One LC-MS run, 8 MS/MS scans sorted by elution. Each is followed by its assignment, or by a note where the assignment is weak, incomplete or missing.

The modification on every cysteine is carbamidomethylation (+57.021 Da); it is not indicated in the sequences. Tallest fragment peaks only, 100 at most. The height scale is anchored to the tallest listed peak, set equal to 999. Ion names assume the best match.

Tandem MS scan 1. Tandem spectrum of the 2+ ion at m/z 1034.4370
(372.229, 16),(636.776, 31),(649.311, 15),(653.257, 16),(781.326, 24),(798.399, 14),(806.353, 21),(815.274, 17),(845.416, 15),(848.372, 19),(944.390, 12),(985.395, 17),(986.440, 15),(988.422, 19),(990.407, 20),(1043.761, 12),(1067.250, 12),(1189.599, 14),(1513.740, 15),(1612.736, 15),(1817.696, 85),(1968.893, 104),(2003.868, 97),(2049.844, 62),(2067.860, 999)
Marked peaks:
* 372.229 = y3 +PQK
* 653.257 = y5 +NS(ph)
* 806.353 = y13++
* 781.326 = b6
* 944.390 = b7 +Y
* 1513.740 = y13-H3PO4
* 848.372 = b14-H3PO4++
* 2067.860 = precursor
Proposed sequence: M(ox)KT(ph)PVQYSQQQNS(ph)PQK
Certainty: 60%
Other candidates: M(ox)KT(ph)PVQYS(ph)QQQNSPQK 25%
The site of the modification is ambiguous.
Species: Homo sapiens

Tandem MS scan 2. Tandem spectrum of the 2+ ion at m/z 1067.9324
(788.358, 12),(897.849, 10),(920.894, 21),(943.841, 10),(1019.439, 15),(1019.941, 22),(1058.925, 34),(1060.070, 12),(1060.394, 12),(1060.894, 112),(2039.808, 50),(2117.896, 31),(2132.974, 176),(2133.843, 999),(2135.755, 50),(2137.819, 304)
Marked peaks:
* 1058.925 = precursor-H2O++
Proposed sequence: IACKS(ph)PPPESMDT(ph)PTSTR
Certainty: 25%
Other candidates: IACKS(ph)PPPESMDTPTS(ph)TR 10%; IACKS(ph)PPPES(ph)MDTPTSTR 5%; IACKS(ph)PPPESMDTPTST(ph)R 5%
The site of the modification is ambiguous.

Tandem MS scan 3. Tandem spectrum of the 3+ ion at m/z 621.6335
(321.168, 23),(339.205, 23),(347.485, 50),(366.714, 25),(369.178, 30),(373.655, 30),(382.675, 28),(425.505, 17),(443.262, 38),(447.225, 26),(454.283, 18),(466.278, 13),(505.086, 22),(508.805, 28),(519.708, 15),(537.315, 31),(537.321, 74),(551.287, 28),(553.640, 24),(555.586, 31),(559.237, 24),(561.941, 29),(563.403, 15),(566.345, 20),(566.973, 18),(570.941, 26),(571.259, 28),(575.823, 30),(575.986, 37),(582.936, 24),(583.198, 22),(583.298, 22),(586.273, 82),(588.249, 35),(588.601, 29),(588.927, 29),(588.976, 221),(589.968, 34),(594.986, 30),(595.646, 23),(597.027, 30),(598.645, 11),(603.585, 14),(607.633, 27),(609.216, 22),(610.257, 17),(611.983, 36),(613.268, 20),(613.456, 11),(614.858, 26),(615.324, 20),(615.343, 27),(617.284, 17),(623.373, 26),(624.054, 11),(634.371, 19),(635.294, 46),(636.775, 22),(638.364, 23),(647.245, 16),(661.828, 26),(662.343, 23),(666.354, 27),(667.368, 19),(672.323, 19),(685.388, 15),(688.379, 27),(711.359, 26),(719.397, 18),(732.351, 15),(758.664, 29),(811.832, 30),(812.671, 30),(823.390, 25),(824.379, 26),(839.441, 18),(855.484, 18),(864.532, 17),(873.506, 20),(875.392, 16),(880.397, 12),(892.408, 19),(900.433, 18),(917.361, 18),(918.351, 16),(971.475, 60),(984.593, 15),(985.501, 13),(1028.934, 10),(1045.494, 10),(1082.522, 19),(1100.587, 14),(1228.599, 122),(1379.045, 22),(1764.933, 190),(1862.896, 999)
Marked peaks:
* 443.262 = y4
* 610.257 = y5 +S(ph)
* 382.675 = y7++ +PG
* 1228.599 = y12
* 454.283 = b4
* 635.294 = b5 +T(ph)
* 732.351 = b6 +P
* 900.433 = b8 +PA
* 971.475 = b9 +A
* 823.390 = b15++
* 666.354 = y7-H3PO4
* 875.392 = y8-NH3
* 839.441 = y16-H3PO4++
* 537.315 = b5-H3PO4
* 617.284 = b5-H2O
* 634.371 = b6-H3PO4
* 873.506 = b9-H3PO4
* 1082.522 = b10-NH3
* 661.828 = b13-H3PO4++
* 588.976 = precursor-H3PO4+++
* 1862.896 = precursor
Proposed sequence: SPRIT(ph)PPAAKPGS(ph)PQAK
Certainty: 60%
Other candidates: S(ph)PRITPPAAKPGS(ph)PQAK 35%
The site of the modification is ambiguous.
Species: Homo sapiens

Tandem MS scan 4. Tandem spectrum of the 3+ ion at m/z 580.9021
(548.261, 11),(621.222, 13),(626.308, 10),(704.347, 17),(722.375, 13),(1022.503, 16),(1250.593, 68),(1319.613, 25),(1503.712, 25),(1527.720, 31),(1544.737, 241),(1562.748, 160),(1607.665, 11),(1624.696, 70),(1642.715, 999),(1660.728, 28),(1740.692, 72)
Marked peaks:
* 722.375 = y5
* 1022.503 = y7 +HY
* 1250.593 = y9 +PM
* 1319.613 = y10-H3PO4
* 621.222 = b5-H3PO4
* 1740.692 = precursor
Proposed sequence: S(ph)RS(ph)PMHYMYRPR
Certainty: 90%
Other candidates: nothing close
Modified residues: phosphorylation on S1 and phosphorylation on S3
Backbone bonds with an ion: 3 of 11
Species: Homo sapiens

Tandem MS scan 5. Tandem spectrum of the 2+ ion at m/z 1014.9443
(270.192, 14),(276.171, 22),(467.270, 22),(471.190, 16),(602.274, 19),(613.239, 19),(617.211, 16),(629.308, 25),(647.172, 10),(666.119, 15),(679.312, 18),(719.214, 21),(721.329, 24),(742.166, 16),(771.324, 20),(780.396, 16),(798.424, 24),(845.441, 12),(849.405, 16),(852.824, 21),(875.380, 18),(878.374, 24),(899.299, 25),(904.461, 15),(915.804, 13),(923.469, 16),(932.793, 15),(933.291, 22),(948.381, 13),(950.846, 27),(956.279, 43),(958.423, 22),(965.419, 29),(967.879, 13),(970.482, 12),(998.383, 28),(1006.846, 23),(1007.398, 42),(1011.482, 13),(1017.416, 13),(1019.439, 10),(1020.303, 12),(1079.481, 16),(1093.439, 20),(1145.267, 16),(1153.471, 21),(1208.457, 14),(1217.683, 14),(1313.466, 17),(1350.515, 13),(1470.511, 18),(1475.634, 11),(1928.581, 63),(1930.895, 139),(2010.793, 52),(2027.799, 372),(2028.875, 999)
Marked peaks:
* 276.171 = y2 +TR
* 849.405 = y7
* 270.192 = b2 +LR
* 1093.439 = b9
* 780.396 = b7-NH3
* 2028.875 = precursor
Proposed sequence: LRPISDDS(ph)ESIEESDTR
Certainty: 45%
Other candidates: LRPISDDSES(ph)IEESDTR 25%; LRPIS(ph)DDSESIEESDTR 10%; LRPISDDSESIEES(ph)DTR 5%
The site of the modification is ambiguous.
Species: Homo sapiens

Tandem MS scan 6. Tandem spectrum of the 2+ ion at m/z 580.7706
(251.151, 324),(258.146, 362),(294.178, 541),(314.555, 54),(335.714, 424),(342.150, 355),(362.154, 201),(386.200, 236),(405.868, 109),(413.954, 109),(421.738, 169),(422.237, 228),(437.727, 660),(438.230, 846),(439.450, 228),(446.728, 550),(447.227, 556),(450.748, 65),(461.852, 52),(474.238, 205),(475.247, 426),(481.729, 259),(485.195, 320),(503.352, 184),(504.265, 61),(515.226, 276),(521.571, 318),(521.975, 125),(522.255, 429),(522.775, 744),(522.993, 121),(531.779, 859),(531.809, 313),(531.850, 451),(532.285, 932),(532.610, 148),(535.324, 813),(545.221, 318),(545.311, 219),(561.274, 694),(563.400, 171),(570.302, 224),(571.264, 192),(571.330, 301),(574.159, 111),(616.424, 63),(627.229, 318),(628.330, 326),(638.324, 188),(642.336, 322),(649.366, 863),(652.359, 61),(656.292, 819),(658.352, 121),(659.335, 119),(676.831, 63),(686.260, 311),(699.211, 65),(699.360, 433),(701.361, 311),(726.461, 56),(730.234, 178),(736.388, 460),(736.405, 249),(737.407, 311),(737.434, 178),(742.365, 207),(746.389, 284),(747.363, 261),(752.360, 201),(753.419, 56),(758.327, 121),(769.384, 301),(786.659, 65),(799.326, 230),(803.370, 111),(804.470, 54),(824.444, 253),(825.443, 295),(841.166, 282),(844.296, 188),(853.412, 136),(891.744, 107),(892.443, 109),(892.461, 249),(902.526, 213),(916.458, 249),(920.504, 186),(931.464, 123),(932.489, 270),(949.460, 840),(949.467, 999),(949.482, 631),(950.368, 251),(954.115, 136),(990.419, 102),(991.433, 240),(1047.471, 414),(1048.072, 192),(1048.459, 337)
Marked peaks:
* 294.178 = y2 +FK
* 422.237 = y3 +Q
* 535.324 = y4 +L
* 649.366 = y5 +N
* 736.405 = y6 +S
* 990.419 = y8 +S(ph)S
* 1047.471 = y9 +G
* 892.461 = y8-H3PO4
* 446.728 = y8-H3PO4++
* 949.467 = y9-H3PO4
* 475.247 = y9-H3PO4++
* 515.226 = y9-H2O++
* 769.384 = b8-H3PO4
* 916.458 = b9-H3PO4
* 531.779 = precursor-H3PO4++
* 447.227 = y8-H3PO4++ isotope
* 532.285 = precursor-H3PO4++ isotope
Proposed sequence: LGS(ph)SSNLQFK
Certainty: 75%
Other candidates: LGSS(ph)SNLQFK 20%
The site of the modification is ambiguous.
Species: Homo sapiens

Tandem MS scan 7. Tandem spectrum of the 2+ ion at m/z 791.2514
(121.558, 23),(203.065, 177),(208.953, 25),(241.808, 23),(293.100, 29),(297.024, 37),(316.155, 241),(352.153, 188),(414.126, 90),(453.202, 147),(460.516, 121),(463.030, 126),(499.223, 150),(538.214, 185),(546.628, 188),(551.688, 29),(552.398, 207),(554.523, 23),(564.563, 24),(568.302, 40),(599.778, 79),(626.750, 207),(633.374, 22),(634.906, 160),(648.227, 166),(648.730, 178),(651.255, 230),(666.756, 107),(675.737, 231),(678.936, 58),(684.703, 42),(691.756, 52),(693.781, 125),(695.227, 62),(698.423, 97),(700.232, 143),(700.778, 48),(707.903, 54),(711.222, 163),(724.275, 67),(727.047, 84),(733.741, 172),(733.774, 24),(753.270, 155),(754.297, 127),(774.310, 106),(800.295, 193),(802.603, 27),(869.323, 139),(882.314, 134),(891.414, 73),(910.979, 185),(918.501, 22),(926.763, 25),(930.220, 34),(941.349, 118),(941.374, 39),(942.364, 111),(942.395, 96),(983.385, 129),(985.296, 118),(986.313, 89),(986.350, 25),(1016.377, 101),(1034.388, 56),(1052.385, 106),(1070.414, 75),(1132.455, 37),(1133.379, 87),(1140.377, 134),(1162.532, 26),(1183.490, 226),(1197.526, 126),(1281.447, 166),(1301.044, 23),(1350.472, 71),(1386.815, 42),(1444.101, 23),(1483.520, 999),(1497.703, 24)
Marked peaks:
* 414.126 = y3 +LS(ph)D
* 352.153 = b3 +STY
* 499.223 = b4 +F
* 1281.447 = b10
* 203.065 = y2-H3PO4
* 316.155 = y3-H3PO4
* 985.296 = y8-H3PO4
* 941.349 = b8-H3PO4
* 1070.414 = b9-H3PO4
* 1183.490 = b10-H3PO4
* 1350.472 = b11-H3PO4
Proposed sequence: STYFS(ph)DEEELS(ph)D
Certainty: 95%
Other candidates: nothing close
Modified residues: phosphorylation on S5 and phosphorylation on S11
Backbone bonds with an ion: 4 of 11
Species: Homo sapiens

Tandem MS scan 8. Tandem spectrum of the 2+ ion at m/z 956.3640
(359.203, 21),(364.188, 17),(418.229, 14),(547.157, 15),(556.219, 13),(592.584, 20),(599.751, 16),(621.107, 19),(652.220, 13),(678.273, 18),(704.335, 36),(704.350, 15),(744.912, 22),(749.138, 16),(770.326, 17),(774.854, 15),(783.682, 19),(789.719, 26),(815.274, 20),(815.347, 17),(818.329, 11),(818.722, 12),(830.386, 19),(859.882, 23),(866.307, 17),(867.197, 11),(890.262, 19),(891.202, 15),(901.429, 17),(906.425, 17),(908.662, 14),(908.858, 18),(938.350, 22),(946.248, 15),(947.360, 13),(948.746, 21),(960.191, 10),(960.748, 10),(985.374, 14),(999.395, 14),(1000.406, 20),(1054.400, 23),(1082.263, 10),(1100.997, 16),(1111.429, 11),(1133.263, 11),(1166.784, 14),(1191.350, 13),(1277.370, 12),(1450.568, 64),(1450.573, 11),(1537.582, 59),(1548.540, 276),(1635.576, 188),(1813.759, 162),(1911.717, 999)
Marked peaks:
* 359.203 = y3 +PSR
* 1548.540 = y13
* 1635.576 = y14 +S
* 364.188 = b3 +YLS
* 704.335 = b6 +PGW
* 999.395 = b9 +GS(ph)A
* 815.347 = y7-H3PO4
* 1191.350 = y10-NH3
* 1450.568 = y13-H3PO4
* 1537.582 = y14-H3PO4
* 866.307 = y15-NH3++
* 830.386 = b8-H3PO4
* 901.429 = b9-H3PO4
* 947.360 = precursor-H2O++
* 1911.717 = precursor
Proposed sequence: YLSPGWGS(ph)AS(ph)EEEPSR
Certainty: 75%
Other candidates: YLSPGWGS(ph)ASEEEPS(ph)R 10%
The site of the modification is ambiguous.
Species: Homo sapiens

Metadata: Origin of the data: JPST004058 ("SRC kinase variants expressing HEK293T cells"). The biological material was derived from Homo sapiens. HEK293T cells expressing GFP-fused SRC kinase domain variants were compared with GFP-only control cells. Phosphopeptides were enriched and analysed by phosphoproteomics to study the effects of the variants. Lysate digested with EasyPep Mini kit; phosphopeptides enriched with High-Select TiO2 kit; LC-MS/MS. Sample details: strain: HEK293T; material: cell lysate; extract: TiO2 phosphopeptide enrichment; genotype: GFP only (control). Proteolytic enzyme: trypsin.